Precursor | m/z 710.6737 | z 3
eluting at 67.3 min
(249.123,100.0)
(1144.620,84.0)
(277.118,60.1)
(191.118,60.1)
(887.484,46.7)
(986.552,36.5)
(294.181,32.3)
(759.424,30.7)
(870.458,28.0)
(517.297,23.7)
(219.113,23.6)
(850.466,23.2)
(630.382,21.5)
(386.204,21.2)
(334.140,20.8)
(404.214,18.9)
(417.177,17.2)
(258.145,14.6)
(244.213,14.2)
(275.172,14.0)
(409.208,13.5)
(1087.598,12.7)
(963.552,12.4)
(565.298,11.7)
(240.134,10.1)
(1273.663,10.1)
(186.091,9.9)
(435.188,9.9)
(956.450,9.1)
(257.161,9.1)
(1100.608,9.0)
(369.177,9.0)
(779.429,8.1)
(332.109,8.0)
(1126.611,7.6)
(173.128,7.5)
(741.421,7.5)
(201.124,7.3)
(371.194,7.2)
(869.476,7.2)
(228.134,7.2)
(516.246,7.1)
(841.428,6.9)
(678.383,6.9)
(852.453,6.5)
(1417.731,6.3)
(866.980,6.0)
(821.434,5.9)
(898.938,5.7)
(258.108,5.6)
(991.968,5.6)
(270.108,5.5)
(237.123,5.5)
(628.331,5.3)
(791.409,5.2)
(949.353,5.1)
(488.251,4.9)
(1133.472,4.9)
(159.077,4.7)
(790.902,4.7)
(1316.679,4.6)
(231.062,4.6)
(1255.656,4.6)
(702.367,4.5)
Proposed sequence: FADDTYTDTHIATIGVDFK
Confidence: high, 99%
Competing matches: nothing close
Modifications: none; Formula: C96H140N22O33; Calculated monoisotopic mass: 2128.9953 Da; Backbone bonds with an ion: 15 of 18; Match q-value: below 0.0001; Protein match: Rab family GTPase (EHI_108610, A0A8U0WPG2); Residues: 28-46
Explained peaks:
y2 294.181
y3 409.208
y5 565.298
y6 678.383
y7 779.429
y8 850.466
y9 963.552
y10 1100.608
y12 1316.679
y13 1417.731
y14++ 790.902
y15++ 841.428
y16++ 898.938
y17++ 956.450
y18++ 991.968
b2 219.113
b3 334.140
a2 191.118
int. DDT 332.109
y14++ 13C 791.409
Another precursor seems to contribute: FEGTVQELLEQK, charge 2, m/z 710.87; its peaks: y2 275.172, b2 277.118, y3 404.214, b4 435.188, y4 517.297, y5 630.382, y6 759.424, y7 887.484, y8 986.552, y9 1087.598, y10 1144.620, y11 1273.663

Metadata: Biological source: Entamoeba histolytica HM-1:IMSS. The sample: strain: HM-1:IMSS; material: trophozoites; genotype: HA-EhRacM overexpression; treatment: DSP crosslinking; medium: BIS medium; extract: anti-HA co-immunoprecipitation eluate. Digestion enzyme: trypsin. Tandem mass spectra were obtained on Orbitrap Fusion Lumos.